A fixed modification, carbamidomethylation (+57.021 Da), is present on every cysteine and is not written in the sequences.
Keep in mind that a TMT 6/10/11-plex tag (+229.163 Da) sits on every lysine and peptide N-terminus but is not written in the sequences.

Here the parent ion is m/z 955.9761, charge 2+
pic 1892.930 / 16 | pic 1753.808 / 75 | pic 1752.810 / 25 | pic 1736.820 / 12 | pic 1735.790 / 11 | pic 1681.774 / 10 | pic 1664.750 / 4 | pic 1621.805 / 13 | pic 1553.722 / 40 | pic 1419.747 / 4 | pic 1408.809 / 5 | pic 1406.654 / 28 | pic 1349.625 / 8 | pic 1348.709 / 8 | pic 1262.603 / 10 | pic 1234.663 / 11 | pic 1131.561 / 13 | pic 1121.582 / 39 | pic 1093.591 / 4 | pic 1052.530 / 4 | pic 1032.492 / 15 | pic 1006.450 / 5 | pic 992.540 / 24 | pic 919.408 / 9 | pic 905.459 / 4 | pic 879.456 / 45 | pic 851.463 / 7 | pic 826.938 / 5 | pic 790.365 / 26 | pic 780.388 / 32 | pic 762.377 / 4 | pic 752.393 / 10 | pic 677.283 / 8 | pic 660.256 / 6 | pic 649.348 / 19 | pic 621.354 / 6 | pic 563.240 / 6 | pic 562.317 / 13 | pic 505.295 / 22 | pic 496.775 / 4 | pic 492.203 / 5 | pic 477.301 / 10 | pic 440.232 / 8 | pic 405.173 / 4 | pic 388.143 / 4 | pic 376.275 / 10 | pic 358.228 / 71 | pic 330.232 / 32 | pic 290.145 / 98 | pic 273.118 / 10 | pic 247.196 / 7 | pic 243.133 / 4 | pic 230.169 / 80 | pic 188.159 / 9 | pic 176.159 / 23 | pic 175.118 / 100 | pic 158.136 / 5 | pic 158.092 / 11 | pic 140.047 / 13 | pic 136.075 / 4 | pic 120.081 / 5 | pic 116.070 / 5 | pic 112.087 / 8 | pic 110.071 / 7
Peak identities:
175.12	y1 +R
290.15	y2 +D
405.17	y3 +D
492.20	y4 +S
563.24	y5 +A
677.28	y6 +N
790.37	y7 +L
919.41	y8 +E
1032.49	y9 +L
1131.56	y10 +V
1262.60	y11 +M
1349.63	y12 +S
1406.65	y13 +G
1553.72	y14 +F
358.23	b1 +Q
505.30	b2 +F
562.32	b3 +G
649.35	b4 +S
780.39	b5 +M
879.46	b6 +V
992.54	b7 +L
1121.58	b8 +E
1234.66	b9 +L
1348.71	b10 +N
1419.75	b11 +A
1621.81	b13 +SD
1736.82	b14 +D
158.09	y1-NH3
273.12	y2-NH3
388.14	y3-NH3
660.26	y6-NH3
762.38	b5-H2O
330.23	a1
477.30	a2
621.35	a4
752.39	a5
851.46	a6
1093.59	a8
243.13	internal LE
112.09	immonium R-NH3
120.08	immonium F
230.17	tag ion
Candidates:
1) QFGSMVLELNASDDR, very high, 99%
Modifications: only the fixed ones; Molecular formula: C78[13C]4H132N21[15N]O28S; Calculated mass: 1909.9407 Da; Mass error: -1.6 ppm; Share of listed intensity explained: 78%; Cleavages seen: 14 of 14; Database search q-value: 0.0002; Protein: Activator 1 subunit 5 (NEMVEDRAFT_v1g166542, A7S523); Protein positions: 73-87; Protein's organism: Nematostella vectensis; Precursor neutral mass: 1909.938 Da; Stretches of unproven order: none

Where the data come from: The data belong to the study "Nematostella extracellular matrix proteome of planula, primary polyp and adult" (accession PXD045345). Sample origin: Nematostella vectensis. Conditions of this sample: material: decellularized mesoglea (extracellular matrix). The digestion used trypsin. MS used: Q Exactive.